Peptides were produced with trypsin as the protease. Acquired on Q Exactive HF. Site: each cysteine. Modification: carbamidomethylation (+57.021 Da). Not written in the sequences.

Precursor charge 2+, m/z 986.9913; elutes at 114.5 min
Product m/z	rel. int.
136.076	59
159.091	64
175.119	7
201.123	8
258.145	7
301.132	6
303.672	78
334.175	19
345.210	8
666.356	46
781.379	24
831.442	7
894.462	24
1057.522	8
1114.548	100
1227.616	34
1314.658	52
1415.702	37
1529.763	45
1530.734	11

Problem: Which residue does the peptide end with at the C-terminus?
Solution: R, that is, arginine.

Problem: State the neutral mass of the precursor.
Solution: The calculation (m/z − 1.00728) × 2 returns 1971.968 Da.

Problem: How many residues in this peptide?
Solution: Its length is 17 residues.

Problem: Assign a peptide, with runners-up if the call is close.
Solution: SGLWNTSLGYIDSLYQR (confidence 99%)

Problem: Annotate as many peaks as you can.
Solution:
1114.548  y9
159.091  W immonium
136.076  Y immonium
1314.658  y11
666.356  y5
1529.763  y13
1415.702  y12
1227.616  y10
894.462  y7
781.379  y6
334.175  internal LGY
1057.522  y8
201.123  internal SL
175.119  y1
258.145  b3

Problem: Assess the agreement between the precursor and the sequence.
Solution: The error is -0.5 ppm relative to the theoretical m/z of 986.9918.